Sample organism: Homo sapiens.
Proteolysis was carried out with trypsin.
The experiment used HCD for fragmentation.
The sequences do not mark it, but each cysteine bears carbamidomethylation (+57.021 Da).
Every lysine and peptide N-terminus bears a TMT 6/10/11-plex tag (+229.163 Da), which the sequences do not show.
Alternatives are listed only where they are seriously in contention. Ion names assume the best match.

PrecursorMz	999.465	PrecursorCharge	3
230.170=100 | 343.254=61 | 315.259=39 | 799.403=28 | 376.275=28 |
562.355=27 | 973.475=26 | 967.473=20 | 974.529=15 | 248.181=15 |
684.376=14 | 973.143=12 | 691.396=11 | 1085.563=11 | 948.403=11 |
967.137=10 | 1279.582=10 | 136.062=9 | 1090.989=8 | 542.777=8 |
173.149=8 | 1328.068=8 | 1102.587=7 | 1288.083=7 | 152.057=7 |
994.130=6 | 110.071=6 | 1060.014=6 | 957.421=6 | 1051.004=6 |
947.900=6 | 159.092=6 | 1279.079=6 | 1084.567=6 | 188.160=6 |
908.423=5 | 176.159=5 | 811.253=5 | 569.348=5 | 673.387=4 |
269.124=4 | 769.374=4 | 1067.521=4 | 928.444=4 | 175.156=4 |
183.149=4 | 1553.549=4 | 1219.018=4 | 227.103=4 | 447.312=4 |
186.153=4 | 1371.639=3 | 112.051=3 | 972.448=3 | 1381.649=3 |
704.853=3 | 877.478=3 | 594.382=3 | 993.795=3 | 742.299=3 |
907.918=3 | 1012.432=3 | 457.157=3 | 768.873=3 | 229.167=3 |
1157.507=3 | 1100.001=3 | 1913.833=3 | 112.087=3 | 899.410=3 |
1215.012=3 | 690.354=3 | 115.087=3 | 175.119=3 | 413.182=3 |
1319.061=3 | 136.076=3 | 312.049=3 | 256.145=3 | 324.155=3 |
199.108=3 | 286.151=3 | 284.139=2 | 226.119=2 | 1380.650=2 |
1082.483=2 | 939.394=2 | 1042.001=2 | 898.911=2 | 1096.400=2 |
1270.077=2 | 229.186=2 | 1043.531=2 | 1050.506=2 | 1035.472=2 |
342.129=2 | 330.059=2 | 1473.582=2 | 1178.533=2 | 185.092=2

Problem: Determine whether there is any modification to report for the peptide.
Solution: The answer is yes: phosphorylation on Y12.

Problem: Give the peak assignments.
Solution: [(376.28, "y1"), (562.36, "y2"), (691.40, "y3"), (877.48, "y4"), (974.53, "y5"), (1102.59, "y6"), (343.25, "b1"), (569.35, "b3"), (684.38, "b4"), (799.40, "b5"), (928.44, "b6"), (542.78, "b7^2"), (768.87, "b11^2"), (947.90, "b13^2"), (673.39, "y3-H2O"), (1085.56, "y6-NH3"), (948.40, "y12-NH3^2"), (1090.99, "y14-NH3^2"), (1319.06, "y18-NH3^2"), (1067.52, "b7-NH3"), (939.39, "b13-NH3^2"), (315.26, "a1"), (993.80, "precursor-NH3^3"), (199.11, "internal PE-CO"), (226.12, "internal QP"), (227.10, "internal PE"), (256.15, "internal PW-CO"), (284.14, "internal PW"), (286.15, "internal ER"), (324.16, "internal PPE"), (342.13, "internal PED"), (413.18, "internal PWE"), (457.16, "internal PEDD"), (742.30, "internal PEDDER"), (811.25, "internal PPEEY(+79.97)D"), (112.09, "imm(R-NH3)"), (136.08, "imm(Y)"), (159.09, "imm(W)"), (230.17, "cleaved tag"), (769.37, "b11^2 13C"), (994.13, "precursor-NH3^3 13C")]

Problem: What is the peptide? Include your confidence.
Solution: LPEDDERPPEEY(+79.97)DQPWEWK
ID confidence: secure
Other candidates: -

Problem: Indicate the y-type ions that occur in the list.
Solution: y1, y2, y3, y4, y5 and y6.

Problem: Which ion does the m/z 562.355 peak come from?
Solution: m/z 562.355 = y2; the last 2 residues (WK), charge 1+.

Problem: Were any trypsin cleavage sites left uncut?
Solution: No, none.

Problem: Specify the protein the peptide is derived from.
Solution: SH2 domain-containing adapter protein F (SHF, Q7M4L6), residues 190 to 208.